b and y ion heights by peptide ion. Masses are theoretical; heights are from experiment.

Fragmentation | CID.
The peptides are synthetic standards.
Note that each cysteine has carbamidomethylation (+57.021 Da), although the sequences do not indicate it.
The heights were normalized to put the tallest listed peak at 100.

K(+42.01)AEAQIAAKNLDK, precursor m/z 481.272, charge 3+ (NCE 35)
-----
147.113 (I=3) "y1+"
242.150 (I=11) "b2+"
245.137 (I=1) "y4++"
262.140 (I=2) "y2+"
285.648 (I=2) "b5++"
342.190 (I=2) "b6++"
344.703 (I=4) "y6++"
371.193 (I=6) "b3+"
375.224 (I=1) "y3+"
377.708 (I=3) "b7++"
380.222 (I=6) "y7++"
413.227 (I=1) "b8++"
436.764 (I=3) "y8++"
442.230 (I=3) "b4+"
489.267 (I=4) "y4+"
500.793 (I=3) "y9++"
534.296 (I=2) "b10++"
536.311 (I=18) "y10++"
570.288 (I=15) "b5+"
590.838 (I=2) "b11++"
600.833 (I=100) "y11++"
617.362 (I=5) "y5+"
636.351 (I=38) "y12++"
648.351 (I=11) "b12++"
683.372 (I=8) "b6+"
688.399 (I=11) "y6+"
754.409 (I=2) "b7+"
759.436 (I=9) "y7+"
825.446 (I=2) "b8+"
872.520 (I=2) "y8+"
-----

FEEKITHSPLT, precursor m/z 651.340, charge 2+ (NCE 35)
-----
233.150 (I=1) "y2+"
277.118 (I=14) "b2+"
277.650 (I=2) "y5++"
328.174 (I=3) "y6++"
330.202 (I=15) "y3+"
406.161 (I=7) "b3+"
417.234 (I=13) "y4+"
486.743 (I=4) "b8++"
513.285 (I=22) "y9++"
534.256 (I=9) "b4+"
535.269 (I=14) "b9++"
554.293 (I=8) "y5+"
577.806 (I=27) "y10++"
591.811 (I=100) "b10++"
748.388 (I=9) "b6+"
768.425 (I=9) "y7+"
885.446 (I=24) "b7+"
896.520 (I=7) "y8+"
972.479 (I=49) "b8+"
1025.563 (I=10) "y9+"
1069.531 (I=1) "b9+"
1182.615 (I=3) "b10+"
-----

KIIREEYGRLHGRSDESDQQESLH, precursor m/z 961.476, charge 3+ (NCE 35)
-----
495.274 (I=4) "b8++"
511.371 (I=4) "b4+"
573.325 (I=6) "b9++"
640.414 (I=8) "b5+"
698.396 (I=4) "b11++"
715.811 (I=2) "y12++"
741.353 (I=19) "y6+"
769.457 (I=13) "b6+"
804.958 (I=11) "b13++"
812.851 (I=2) "y14++"
848.474 (I=6) "b14++"
856.380 (I=4) "y7+"
869.393 (I=8) "y15++"
905.987 (I=74) "b15++"
932.520 (I=2) "b7+"
943.412 (I=25) "y8+"
947.444 (I=4) "y16++"
970.508 (I=4) "b16++"
989.541 (I=4) "b8+"
1014.024 (I=8) "b17++"
1057.486 (I=15) "y18++"
1071.538 (I=100) "b18++"
1072.454 (I=36) "y9+"
1122.007 (I=6) "y19++"
1186.529 (I=4) "y20++"
1199.597 (I=4) "b20++"
1264.118 (I=4) "b21++"
1264.579 (I=9) "y21++"
1274.513 (I=2) "y11+"
1364.176 (I=11) "b23++"
-----

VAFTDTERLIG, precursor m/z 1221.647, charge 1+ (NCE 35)
-----
458.309 (I=19) "y4+"
587.351 (I=6) "y5+"
635.304 (I=2) "b6+"
688.399 (I=100) "y6+"
764.346 (I=6) "b7+"
803.426 (I=6) "y7+"
904.473 (I=5) "y8+"
920.447 (I=49) "b8+"
1033.531 (I=20) "b9+"
1051.542 (I=8) "y9+"
1122.579 (I=2) "y10+"
1146.615 (I=44) "b10+"
-----

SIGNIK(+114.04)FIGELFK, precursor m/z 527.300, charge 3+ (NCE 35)
-----
201.123 (I=9) "b2+"
294.181 (I=1) "y2+"
353.710 (I=5) "y6++"
364.208 (I=4) "b6++"
372.188 (I=2) "b4+"
407.265 (I=3) "y3+"
427.245 (I=9) "y7++"
437.743 (I=5) "b7++"
485.272 (I=14) "b5+"
494.285 (I=10) "b8++"
536.308 (I=2) "y4+"
548.313 (I=9) "y8++"
587.317 (I=1) "b10++"
593.329 (I=33) "y5+"
604.856 (I=3) "y9++"
643.859 (I=1) "b11++"
661.877 (I=5) "y10++"
690.388 (I=100) "y11++"
706.413 (I=11) "y6+"
717.393 (I=1) "b12++"
727.410 (I=5) "b6+"
746.930 (I=2) "y12++"
853.482 (I=14) "y7+"
874.478 (I=4) "b7+"
-----

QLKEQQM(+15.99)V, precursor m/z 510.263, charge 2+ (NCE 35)
-----
242.150 (I=25) "b2+"
265.122 (I=38) "y2+"
393.180 (I=38) "y3+"
446.234 (I=12) "y7++"
451.724 (I=100) "b7++"
627.346 (I=12) "b5+"
650.281 (I=25) "y5+"
755.405 (I=25) "b6+"
778.376 (I=62) "y6+"
-----

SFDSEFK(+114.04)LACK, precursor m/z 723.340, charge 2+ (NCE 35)
-----
235.108 (I=16) "b2+"
307.143 (I=40) "y2+"
350.135 (I=27) "b3+"
367.205 (I=2) "y5++"
378.181 (I=59) "y3+"
437.167 (I=9) "b4+"
440.739 (I=5) "y6++"
478.211 (I=2) "b7++"
491.265 (I=93) "y4+"
505.260 (I=7) "y7++"
534.753 (I=5) "b8++"
548.776 (I=74) "y8++"
566.209 (I=23) "b5+"
570.272 (I=6) "b9++"
606.290 (I=100) "y9++"
650.287 (I=15) "b10++"
679.824 (I=15) "y10++"
713.278 (I=15) "b6+"
733.403 (I=52) "y5+"
880.471 (I=97) "y6+"
955.416 (I=49) "b7+"
1009.514 (I=29) "y7+"
1068.500 (I=39) "b8+"
1096.546 (I=42) "y8+"
1139.537 (I=41) "b9+"
1211.573 (I=39) "y9+"
1299.567 (I=26) "b10+"
-----

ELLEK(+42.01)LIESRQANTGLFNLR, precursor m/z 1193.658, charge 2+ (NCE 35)
-----
356.218 (I=2) "b3+"
402.246 (I=3) "y3+"
485.261 (I=2) "b4+"
549.314 (I=9) "y4+"
567.307 (I=1) "y10++"
627.359 (I=2) "b10++"
645.357 (I=3) "y11++"
655.366 (I=7) "b5+"
662.398 (I=4) "y5+"
688.873 (I=39) "y12++"
719.420 (I=12) "y6+"
726.906 (I=2) "b12++"
753.395 (I=6) "y13++"
768.450 (I=10) "b6+"
783.928 (I=2) "b13++"
809.937 (I=5) "y14++"
820.468 (I=13) "y7+"
834.452 (I=1) "b14++"
862.963 (I=8) "b15++"
866.479 (I=10) "y15++"
881.534 (I=5) "b7+"
919.505 (I=3) "b16++"
934.510 (I=18) "y8+"
951.531 (I=100) "y16++"
993.039 (I=6) "b17++"
1005.548 (I=26) "y9+"
1010.577 (I=5) "b8+"
1016.053 (I=25) "y17++"
1050.060 (I=2) "b18++"
1072.595 (I=6) "y18++"
1097.609 (I=6) "b9+"
1106.602 (I=2) "b19++"
1129.137 (I=27) "y19++"
1133.606 (I=30) "y10+"
1253.710 (I=12) "b10+"
1289.707 (I=3) "y11+"
1376.739 (I=25) "y12+"
1381.769 (I=9) "b11+"
1452.806 (I=7) "b12+"
1505.782 (I=4) "y13+"
1566.849 (I=14) "b13+"
1618.866 (I=2) "y14+"
1667.896 (I=6) "b14+"
1724.918 (I=4) "b15+"
1838.002 (I=7) "b16+"
1985.070 (I=6) "b17+"
-----

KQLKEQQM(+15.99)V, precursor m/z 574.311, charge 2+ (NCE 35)
-----
257.161 (I=15) "b2+"
265.122 (I=19) "y2+"
370.245 (I=31) "b3+"
378.224 (I=23) "b6++"
389.692 (I=19) "y6++"
393.180 (I=4) "y3+"
446.234 (I=12) "y7++"
498.340 (I=77) "b4+"
510.263 (I=31) "y8++"
515.771 (I=100) "b8++"
521.239 (I=35) "y4+"
627.382 (I=12) "b5+"
650.281 (I=12) "y5+"
755.441 (I=4) "b6+"
778.376 (I=15) "y6+"
883.500 (I=42) "b7+"
891.460 (I=23) "y7+"
1019.519 (I=35) "y8+"
-----